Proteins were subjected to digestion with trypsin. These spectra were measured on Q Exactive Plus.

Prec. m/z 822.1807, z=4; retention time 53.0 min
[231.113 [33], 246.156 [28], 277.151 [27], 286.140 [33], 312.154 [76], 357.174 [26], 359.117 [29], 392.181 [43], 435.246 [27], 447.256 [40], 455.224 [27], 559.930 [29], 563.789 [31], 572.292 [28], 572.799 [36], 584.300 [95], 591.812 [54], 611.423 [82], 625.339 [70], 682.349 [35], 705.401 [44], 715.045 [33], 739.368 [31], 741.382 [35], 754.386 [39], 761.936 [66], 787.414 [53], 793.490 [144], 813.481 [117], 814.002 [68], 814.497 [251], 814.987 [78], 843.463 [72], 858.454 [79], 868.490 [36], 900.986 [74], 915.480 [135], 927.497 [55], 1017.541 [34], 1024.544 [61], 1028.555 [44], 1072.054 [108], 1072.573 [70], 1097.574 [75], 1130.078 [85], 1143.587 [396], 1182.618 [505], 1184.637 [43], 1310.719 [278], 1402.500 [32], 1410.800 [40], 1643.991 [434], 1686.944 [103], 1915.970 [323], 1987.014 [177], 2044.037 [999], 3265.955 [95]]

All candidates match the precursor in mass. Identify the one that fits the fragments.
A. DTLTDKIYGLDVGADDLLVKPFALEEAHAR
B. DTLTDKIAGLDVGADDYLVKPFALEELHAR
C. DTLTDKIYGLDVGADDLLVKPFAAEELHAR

The answer is B. Series b and y, matched ions: 2 for A, 21 for B and 4 for C.

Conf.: very high
Peak identities:
246.16 y2+
277.15 int. YL
286.14 int. GLD
312.15 b3-H2O+
357.17 int. AGLD
359.12 int. GADD
392.18 int. DYL
563.79 b11-NH3++
572.29 b11++
572.80 b11++ M+1
591.81 y10++
625.34 y5+
705.40 y12++
715.05 y19+++
754.39 y6+
761.94 y13++
787.41 b7+
843.46 y14++
858.45 b8+
900.99 y15++
915.48 b9+
1028.56 b10+
1072.05 y19++
1143.59 b11+
1182.62 y10+
1310.72 y11+
1915.97 y16+
1987.01 y17+
2044.04 y18+